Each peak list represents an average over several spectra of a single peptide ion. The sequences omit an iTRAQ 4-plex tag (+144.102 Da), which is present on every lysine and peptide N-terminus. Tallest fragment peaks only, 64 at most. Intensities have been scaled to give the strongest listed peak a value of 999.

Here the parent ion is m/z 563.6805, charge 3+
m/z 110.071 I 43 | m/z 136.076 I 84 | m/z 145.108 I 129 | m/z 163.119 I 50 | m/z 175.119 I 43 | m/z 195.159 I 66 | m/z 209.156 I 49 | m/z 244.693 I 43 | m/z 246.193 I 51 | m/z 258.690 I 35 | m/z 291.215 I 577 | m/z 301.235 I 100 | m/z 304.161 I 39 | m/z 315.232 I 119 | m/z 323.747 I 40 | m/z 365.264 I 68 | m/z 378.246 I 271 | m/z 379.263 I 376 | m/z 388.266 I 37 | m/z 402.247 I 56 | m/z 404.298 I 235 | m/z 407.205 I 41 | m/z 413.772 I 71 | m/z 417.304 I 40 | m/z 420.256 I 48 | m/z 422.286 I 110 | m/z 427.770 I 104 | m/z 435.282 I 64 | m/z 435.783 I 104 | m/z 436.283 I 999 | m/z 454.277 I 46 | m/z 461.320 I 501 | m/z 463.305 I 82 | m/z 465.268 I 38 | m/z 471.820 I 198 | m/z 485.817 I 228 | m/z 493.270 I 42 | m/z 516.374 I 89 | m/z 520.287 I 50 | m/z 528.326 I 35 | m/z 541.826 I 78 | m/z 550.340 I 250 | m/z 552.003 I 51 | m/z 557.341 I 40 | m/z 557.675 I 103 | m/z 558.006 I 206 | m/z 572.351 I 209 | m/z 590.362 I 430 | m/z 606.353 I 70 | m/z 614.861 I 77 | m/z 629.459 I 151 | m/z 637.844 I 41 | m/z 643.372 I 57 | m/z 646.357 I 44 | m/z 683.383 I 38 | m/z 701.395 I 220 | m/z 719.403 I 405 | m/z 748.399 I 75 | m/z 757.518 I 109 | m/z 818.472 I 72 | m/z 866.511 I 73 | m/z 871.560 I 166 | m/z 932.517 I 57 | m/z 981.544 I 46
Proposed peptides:
  KVLQNVEEGLK, probability 99%
Chemical formula: C67[13C]9H133N18[15N]3O21 | Explained intensity: 73%
Assigned peaks:
291.22  y1
404.30  y2
461.32  y3
590.36  y4
719.40  y5
818.47  y6
932.52  y7
417.30  b1
209.16  b1++
516.37  b2
258.69  b2++
629.46  b3
315.23  b3++
757.52  b4
379.26  b4++
871.56  b5
436.28  b5++
485.82  b6++
550.34  b7++
614.86  b8++
643.37  b9++
572.35  y4-H2O
701.40  y5-H2O
427.77  b5-NH3++
541.83  b7-NH3++
606.35  b8-NH3++
557.68  parent-H2O+++
558.01  parent-NH3+++
145.11  cleaved tag

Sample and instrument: Sample source (organism): Plasmodium falciparum. Fragmentation was done with HCD.